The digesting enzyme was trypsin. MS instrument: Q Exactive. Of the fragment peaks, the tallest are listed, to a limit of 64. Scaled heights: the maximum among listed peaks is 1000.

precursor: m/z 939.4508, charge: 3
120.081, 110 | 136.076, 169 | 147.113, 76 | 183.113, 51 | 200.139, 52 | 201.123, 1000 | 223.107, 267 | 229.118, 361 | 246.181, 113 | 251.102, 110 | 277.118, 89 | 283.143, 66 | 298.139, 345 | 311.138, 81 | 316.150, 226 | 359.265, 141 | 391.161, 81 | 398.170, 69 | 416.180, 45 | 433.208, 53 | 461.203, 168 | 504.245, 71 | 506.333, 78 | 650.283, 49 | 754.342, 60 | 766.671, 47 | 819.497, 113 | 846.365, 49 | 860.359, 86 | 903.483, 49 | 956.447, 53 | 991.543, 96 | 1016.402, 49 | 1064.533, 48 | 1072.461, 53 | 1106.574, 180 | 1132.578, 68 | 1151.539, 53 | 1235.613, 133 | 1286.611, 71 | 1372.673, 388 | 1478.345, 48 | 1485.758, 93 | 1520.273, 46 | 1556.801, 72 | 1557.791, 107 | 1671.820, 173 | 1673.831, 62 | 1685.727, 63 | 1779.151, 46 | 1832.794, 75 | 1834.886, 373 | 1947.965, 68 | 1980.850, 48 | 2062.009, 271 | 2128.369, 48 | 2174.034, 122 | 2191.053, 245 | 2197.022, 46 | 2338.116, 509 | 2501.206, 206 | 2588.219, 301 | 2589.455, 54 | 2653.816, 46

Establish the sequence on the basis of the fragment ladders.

For the precursor at m/z 939.4508 in charge state 3+, the neutral mass is 2815.331 Da.

y ladder, starting at 19.018 for water plus a proton, read from the C-terminus:
y1 147.113: +128.095 = K
y2 246.181: +99.068 = V
y3 359.265: +113.084 = L/I
y4 506.333: +147.068 = F
y(n) 819.497: +313.164 = residues left unassigned
y(n) 991.543: +172.046 = a gap (could be D + G, in either order)
y(n) 1106.574: +115.031 = D
y(n) 1235.613: +129.039 = E
y(n) 1372.673: +137.060 = H
y(n) 1485.758: +113.085 = L/I
y(n) 1556.801: +71.043 = A
y(n) 1671.820: +115.019 = D
y(n) 1834.886: +163.066 = Y
y(n) 1947.965: +113.079 = L/I
y(n) 2062.009: +114.044 = N
y(n) 2191.053: +129.044 = E
y(n) 2338.116: +147.063 = F
y(n) 2588.219: +250.103 = a gap (could be S + Y, in either order)
The whole peptide (MH+) lies 228.12 above the last y ion, matching a gap (could be D + L/I, or E + V, in either order)

b series read N-terminus first; origin at a proton (1.007):
b2 229.118: +228.111 = a gap (could be D + L/I, or E + V, or M + P, in either order)
b3 316.150: +87.032 = S

From b 316.150, y 2338.116 and the neutral mass: 163.08 = Y

Together the steps give <gap 228.111>SYFENLYDALHED<gap 172.046><gap 313.164>FLVK, with each open stretch written as its mass. Each L may be isoleucine.

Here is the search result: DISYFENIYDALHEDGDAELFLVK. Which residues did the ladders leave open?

228.111: DI, 228.111 by calculation
172.046: GD, 172.048 by calculation
313.164: AEL, 313.164 by calculation
The whole peptide comes to 2815.323 Da, against 2815.331 measured.

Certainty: 99%
Assigned peaks: y(1) (147.113), y(2) (246.181), y(3) (359.265), y(4) (506.333), y(7) (819.497), y(9) (991.543), y(10) (1106.574), y(11) (1235.613), y(12) (1372.673), y(13) (1485.758), y(14) (1556.801), y(15) (1671.820), y(16) (1834.886), y(17) (1947.965), y(18) (2062.009), y(19) (2191.053), y(20) (2338.116), y(22) (2588.219), b(2) (229.118), b(3) (316.150), y(19)-NH3 (2174.034), b(3)-H2O (298.139), b(4)-H2O (461.203), a(2) (201.123), internal SY-CO (223.107), internal SY (251.102), internal FE (277.118), internal YF-CO (283.143), internal YF (311.138), internal FEN (391.161), internal SYF (398.170), internal FENI (504.245), imm(F) (120.081), imm(Y) (136.076), y(14) 13C (1557.791)